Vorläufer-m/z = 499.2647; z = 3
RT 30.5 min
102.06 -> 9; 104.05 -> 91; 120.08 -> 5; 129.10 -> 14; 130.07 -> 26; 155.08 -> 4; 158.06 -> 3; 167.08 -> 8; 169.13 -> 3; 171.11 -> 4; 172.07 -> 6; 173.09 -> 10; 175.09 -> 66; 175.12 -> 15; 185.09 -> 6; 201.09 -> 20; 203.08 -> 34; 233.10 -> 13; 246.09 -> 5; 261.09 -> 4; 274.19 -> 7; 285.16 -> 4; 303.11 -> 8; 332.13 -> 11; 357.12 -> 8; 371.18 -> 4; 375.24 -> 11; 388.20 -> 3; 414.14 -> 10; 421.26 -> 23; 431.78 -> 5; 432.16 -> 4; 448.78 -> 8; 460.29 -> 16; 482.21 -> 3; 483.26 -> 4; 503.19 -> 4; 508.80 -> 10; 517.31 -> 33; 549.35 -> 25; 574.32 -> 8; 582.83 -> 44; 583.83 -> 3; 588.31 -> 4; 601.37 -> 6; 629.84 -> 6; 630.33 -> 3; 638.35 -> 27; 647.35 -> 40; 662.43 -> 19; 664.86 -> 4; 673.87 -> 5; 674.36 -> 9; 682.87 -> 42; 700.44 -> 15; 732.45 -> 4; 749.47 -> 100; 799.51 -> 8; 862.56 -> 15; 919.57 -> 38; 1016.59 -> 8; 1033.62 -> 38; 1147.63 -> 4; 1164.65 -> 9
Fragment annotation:
mz,ion
102.06,Imm-E
104.05,Imm-M
120.08,Imm-F
171.11,GI internal
172.07,NG internal
173.09,AE-28 internal
175.09,a2
175.12,y1
201.09,AE internal
203.08,b2
233.10,EM-28 internal
246.09,MN internal
261.09,EM internal
274.19,y2
285.16,NGI internal
303.11,MNG internal
332.13,b3
375.24,y6^2
421.26,y3
431.78,y7^2
432.16,EMNG internal
460.29,y8^2
508.80,y9-17^2
517.31,y9^2
549.35,y4
574.32,y10-17^2
582.83,y10^2
638.35,y11-18^2
647.35,y11^2
662.43,y5
673.87,y12-18^2
674.36,y12-17^2
682.87,y12^2
732.45,y6-17
749.47,y6
862.56,y7
919.57,y8
1016.59,y9-17
1033.62,y9
1147.63,y10-17
1164.65,y10
Putative peptide: MAEMNGISLKFVR
Certainty: almost certain
Other contenders: none
Elemental formula: C65H110N18O18S2; Precursor mass error: +2.4 ppm; Matched intensity: 84%; Cleavages seen: 12 of 12; Protein match: Phosphate acetyltransferase (Amuc_1428, B2UKX7); Protein's organism: Akkermansia muciniphila; Observed mass: 1494.772 Da; Residues the ladder does not order: none

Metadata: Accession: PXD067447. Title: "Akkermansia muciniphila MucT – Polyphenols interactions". The sample was obtained from Akkermansia muciniphila ATCC BAA-835. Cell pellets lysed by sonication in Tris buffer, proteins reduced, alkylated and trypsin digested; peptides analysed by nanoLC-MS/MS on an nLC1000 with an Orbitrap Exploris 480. Recorded for this sample: strain: MucT (ATCC BAA-835); material: cells; medium: basal medium; treatment: vehicle control; time: 21 h. Proteolytic enzyme: trypsin. The instrument was Orbitrap Exploris 480, and the fragmentation method was HCD.